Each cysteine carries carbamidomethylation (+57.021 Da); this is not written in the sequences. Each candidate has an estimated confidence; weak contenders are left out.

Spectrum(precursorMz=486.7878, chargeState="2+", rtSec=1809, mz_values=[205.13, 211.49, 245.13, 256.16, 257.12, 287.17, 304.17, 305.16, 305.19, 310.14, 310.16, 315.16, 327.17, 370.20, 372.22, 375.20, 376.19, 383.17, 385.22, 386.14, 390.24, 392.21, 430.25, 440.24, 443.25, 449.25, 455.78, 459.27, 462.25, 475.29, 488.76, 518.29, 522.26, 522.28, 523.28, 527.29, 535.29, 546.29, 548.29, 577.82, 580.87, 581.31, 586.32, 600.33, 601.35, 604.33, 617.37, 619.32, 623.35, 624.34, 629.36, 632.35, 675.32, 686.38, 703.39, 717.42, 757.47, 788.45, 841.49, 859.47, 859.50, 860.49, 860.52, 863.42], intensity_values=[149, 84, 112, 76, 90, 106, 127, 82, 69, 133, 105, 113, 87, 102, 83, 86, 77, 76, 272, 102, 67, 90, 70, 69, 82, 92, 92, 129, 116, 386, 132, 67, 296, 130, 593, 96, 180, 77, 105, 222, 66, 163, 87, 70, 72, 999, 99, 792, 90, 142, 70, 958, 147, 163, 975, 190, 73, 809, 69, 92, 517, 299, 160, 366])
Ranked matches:
* IAAIELGGTK: very high, 99%
PTMs: none | Explained intensity: 27% | Bond coverage: 6 of 9 | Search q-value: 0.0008 | Protein's organism: Caulobacter vibrioides | Precursor neutral mass: 971.561 Da | Order not shown by the fragments: L6-G7, G8-K10
Annotated peaks: 305.19 = y3 | 475.29 = y5 | 604.33 = y6 | 717.42 = y7 | 788.45 = y8 | 859.50 = y9 | 430.25 = y9++ | 256.16 = b3 | 287.17 = y3-H2O | 586.32 = y6-H2O | 841.49 = y9-H2O

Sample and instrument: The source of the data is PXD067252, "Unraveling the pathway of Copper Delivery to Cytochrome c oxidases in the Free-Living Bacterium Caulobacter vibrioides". The origin of the sample is Caulobacter vibrioides NA1000. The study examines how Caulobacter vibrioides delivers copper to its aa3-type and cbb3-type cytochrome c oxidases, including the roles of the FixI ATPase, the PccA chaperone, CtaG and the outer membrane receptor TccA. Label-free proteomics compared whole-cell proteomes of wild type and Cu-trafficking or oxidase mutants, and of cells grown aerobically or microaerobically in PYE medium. The sample: strain: NA1000; material: whole cells. Proteins were subjected to digestion with trypsin. MS instrument: timsTOF Pro.